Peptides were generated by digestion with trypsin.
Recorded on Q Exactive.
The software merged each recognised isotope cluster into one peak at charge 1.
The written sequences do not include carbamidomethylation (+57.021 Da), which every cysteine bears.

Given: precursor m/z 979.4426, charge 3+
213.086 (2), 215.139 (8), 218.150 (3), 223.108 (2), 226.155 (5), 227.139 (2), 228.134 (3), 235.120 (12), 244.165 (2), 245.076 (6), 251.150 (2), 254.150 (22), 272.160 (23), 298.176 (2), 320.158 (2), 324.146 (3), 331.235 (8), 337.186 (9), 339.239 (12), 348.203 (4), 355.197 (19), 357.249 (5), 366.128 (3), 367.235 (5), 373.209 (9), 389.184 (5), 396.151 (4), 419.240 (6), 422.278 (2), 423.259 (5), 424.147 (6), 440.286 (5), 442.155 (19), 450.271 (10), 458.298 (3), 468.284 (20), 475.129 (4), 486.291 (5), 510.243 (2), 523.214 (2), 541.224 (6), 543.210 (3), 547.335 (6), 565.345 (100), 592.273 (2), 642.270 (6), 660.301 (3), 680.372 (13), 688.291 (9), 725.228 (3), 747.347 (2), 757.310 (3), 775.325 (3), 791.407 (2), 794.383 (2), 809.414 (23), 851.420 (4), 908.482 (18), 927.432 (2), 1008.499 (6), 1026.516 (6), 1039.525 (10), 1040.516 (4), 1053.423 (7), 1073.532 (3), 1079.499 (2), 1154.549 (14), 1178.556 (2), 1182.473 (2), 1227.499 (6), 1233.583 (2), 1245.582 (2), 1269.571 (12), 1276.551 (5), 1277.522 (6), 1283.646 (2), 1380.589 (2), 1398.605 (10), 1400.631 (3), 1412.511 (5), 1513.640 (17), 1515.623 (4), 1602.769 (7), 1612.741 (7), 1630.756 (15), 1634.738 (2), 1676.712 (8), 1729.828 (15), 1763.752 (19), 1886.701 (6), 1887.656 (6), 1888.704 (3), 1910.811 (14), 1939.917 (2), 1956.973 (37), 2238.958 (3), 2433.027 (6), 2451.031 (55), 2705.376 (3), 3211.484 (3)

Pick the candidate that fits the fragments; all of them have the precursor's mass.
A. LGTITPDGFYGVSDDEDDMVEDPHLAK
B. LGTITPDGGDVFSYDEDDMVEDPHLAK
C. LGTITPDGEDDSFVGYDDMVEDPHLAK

Which one? B, LGTITPDGGDVFSYDEDDMVEDPHLAK. The matched b and y ions number 17 for A, 21 for B and 15 for C.

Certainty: high, 99%
Matched peaks: [(213.086, "int PD"), (215.139, "int TI"), (218.150, "y2"), (235.120, "int PH"), (244.165, "a3"), (245.076, "int DE"), (251.150, "int HL"), (254.150, "b3-H2O"), (272.160, "b3"), (331.235, "y3"), (348.203, "int PHL"), (366.128, "int SYD"), (367.235, "b4-H2O"), (373.209, "int GTIT"), (419.240, "int PHLA"), (442.155, "int PDGGD"), (458.298, "a5"), (475.129, "int DEDD"), (486.291, "b5"), (541.224, "int PDGGDV"), (565.345, "y5"), (680.372, "y6"), (791.407, "y7-H2O"), (809.414, "y7"), (908.482, "y8"), (927.432, "b10"), (1008.499, "b11-H2O"), (1026.516, "b11"), (1039.525, "y9"), (1154.549, "y10"), (1269.571, "y11"), (1276.551, "y23 2+"), (1380.589, "y12-H2O"), (1398.605, "y12"), (1513.640, "y13"), (1676.712, "y14"), (1763.752, "y15"), (1910.811, "y16"), (2238.958, "y20"), (2433.027, "y22-H2O"), (2451.031, "y22")]